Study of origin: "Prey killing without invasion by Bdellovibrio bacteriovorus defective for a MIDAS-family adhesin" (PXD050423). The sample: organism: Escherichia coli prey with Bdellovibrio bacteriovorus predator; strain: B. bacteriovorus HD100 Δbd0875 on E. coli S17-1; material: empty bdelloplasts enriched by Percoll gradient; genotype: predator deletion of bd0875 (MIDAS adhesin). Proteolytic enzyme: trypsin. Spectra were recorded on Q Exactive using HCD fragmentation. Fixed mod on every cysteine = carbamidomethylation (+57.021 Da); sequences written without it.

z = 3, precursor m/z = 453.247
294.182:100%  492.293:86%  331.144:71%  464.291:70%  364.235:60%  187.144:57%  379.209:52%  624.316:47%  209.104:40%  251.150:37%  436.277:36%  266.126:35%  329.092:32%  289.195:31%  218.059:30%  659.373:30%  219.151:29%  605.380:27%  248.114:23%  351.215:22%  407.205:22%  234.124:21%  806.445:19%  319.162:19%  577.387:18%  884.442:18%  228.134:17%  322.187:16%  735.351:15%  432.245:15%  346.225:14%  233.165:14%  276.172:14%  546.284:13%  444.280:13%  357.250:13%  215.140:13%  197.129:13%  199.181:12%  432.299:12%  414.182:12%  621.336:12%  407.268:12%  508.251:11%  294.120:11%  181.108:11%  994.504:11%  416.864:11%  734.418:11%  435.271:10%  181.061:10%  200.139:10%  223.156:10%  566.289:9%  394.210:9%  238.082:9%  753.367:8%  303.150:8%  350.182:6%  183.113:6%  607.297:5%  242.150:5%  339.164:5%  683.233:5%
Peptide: IIHAGLECGLFK
Reliability: confident
Modified residues: only the fixed ones; Calculated mass: 1356.7224 Da; Cleavages seen: 9 of 11; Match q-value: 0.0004; Termini: one end was not made by the enzyme
Peak annotations:
294.182,y2
407.268,y3
464.291,y4
624.316,y5
753.367,y6
994.504,y9
566.289,y10(2+)
364.235,b3
435.271,b4
492.293,b5
605.380,b6
734.418,b7
276.172,y2-H2O
607.297,y5-NH3
735.351,y6-H2O
346.225,b3-H2O
199.181,a2
577.387,a6
242.150,internal AGL
266.126,internal HAG
322.187,internal IHA
331.144,internal CGL
379.209,internal IHAG